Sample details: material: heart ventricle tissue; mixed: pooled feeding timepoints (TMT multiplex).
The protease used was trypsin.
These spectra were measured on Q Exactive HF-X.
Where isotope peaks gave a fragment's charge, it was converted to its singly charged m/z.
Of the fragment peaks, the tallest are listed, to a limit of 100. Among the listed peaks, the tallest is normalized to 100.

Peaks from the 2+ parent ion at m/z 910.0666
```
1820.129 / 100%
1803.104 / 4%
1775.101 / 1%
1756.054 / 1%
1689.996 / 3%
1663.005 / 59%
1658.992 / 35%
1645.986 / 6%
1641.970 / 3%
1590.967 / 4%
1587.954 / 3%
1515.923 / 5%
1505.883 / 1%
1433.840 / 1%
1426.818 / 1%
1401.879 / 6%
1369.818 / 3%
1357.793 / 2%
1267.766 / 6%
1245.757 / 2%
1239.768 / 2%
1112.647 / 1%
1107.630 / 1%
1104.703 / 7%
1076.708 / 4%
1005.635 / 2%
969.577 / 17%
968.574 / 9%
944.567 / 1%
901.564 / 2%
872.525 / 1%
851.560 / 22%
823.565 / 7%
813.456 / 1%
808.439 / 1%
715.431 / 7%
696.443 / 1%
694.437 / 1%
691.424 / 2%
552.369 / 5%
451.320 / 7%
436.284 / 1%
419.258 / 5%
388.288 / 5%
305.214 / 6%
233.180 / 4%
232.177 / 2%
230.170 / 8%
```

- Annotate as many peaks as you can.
  b2 = 851.560 | y6 = 968.574 | y3 = 715.431 | a2 = 823.565 | b5 = 1104.703 | y1 = 451.320 | intact tag = 305.214 | b6 = 1267.766 | b1 = 419.258 | y2 = 552.369 | a5 = 1076.708 | b4 = 1005.635 | a6 = 1239.768

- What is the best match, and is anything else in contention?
  [TMTpro]-NK[TMTpro]PGVYTK[TMTpro]
Est. probability: 99%

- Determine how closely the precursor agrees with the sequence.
  The expected m/z is 910.0665, making the error +0.1 ppm.

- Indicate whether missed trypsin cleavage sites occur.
  No, none.